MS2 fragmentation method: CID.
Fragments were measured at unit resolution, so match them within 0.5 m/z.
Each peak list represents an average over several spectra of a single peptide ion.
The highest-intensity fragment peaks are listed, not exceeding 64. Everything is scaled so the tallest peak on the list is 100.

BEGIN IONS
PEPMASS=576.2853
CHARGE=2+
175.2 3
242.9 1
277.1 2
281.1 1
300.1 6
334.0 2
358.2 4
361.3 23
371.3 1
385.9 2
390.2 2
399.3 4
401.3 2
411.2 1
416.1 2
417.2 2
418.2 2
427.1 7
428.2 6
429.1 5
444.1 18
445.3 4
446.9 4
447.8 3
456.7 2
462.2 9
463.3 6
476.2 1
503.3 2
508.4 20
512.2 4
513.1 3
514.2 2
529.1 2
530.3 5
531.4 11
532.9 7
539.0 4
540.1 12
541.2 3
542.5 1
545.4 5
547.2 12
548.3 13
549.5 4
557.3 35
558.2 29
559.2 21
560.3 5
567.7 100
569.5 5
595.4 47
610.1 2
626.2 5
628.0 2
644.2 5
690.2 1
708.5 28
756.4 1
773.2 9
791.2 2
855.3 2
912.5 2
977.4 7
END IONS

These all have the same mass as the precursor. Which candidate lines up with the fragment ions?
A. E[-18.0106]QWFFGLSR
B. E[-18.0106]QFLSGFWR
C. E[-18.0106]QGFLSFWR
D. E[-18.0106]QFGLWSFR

C, that is, E[-18.0106]QGFLSFWR. Count of matched b and y ions: 4 for A, 8 for B, 14 for C and 8 for D.

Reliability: 0.99
Peak assignments:
175.2,y1
361.3,y2
508.4,y3
595.4,y4
708.5,y5
444.1,b4
557.3,b5
644.2,b6
977.4,b8
427.1,b4-NH3
567.7,p-H2O++
445.3,b4 isotope